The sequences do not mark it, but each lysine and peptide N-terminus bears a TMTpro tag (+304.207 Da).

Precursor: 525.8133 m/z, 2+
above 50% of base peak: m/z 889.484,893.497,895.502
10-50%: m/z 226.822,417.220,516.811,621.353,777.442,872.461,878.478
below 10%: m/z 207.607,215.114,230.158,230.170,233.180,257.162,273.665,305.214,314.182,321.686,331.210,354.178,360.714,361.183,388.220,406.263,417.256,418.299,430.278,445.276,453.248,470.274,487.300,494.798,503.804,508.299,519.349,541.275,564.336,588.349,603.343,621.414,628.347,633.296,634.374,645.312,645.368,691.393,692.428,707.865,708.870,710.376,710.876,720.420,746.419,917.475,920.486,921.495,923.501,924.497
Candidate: TGTGVGVR
Estimated confidence: 99%
Could also be: none
Bond coverage: 6 of 7 | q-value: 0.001 | Precursor neutral mass: 1049.612 Da | Residues the ladder does not order: V7-R8
Fragment matches: y2-NH3 257.162, cleaved tag 305.214, y3-NH3 314.182, y3 331.210, b1 406.263, y4 430.278, b2-H2O 445.276, y5-NH3 470.274, y5 487.300, precursor-H2O++ 516.811, b3 564.336, y6 588.349, b4-H2O 603.343, b4 621.353, y7-NH3 628.347, y7 645.368, a5 692.428, b5 720.420, b6 777.442

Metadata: For digestion, trypsin was used. The instrument in this experiment was Orbitrap Fusion Lumos.